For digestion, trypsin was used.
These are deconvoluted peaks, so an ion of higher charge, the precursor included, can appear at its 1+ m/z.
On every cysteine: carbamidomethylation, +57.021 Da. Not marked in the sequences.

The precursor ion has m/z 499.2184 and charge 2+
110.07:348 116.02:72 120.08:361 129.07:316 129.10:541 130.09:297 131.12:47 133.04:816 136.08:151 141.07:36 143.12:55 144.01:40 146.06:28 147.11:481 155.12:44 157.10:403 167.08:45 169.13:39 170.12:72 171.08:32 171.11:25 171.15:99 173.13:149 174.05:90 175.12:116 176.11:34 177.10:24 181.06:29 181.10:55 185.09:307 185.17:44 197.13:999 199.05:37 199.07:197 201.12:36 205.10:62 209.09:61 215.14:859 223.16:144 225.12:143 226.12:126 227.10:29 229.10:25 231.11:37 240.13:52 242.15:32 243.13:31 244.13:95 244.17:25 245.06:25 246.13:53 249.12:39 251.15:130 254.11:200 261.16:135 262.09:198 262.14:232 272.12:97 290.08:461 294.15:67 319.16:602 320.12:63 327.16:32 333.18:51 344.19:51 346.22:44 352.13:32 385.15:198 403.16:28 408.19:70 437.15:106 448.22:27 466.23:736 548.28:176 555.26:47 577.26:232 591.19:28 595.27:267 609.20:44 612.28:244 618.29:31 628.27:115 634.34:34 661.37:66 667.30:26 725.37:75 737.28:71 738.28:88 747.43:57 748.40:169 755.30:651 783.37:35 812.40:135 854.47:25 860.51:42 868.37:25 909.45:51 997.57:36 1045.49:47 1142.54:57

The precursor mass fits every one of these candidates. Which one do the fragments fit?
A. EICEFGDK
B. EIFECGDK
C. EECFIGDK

A = EICEFGDK. The b and y ion matches total 8 for A, 5 for B and 3 for C.

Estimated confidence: 99%
Explained peaks: a2 215.14, imm. C(cam) 133.04, y4 466.23, y6 755.30, y3 319.16, y1-H2O 129.10, y1 147.11, imm. F 120.08, y1-NH3 130.09, y5 595.27, y5-H2O 577.26, y2 262.14, b3-H2O 385.15, b2-H2O 225.12, internal CEF 437.15, y2-H2O 244.13, y6-NH3 738.28, y6-H2O 737.28, internal FGD 320.12, b2 243.13, b3 403.16, y4-H2O 448.22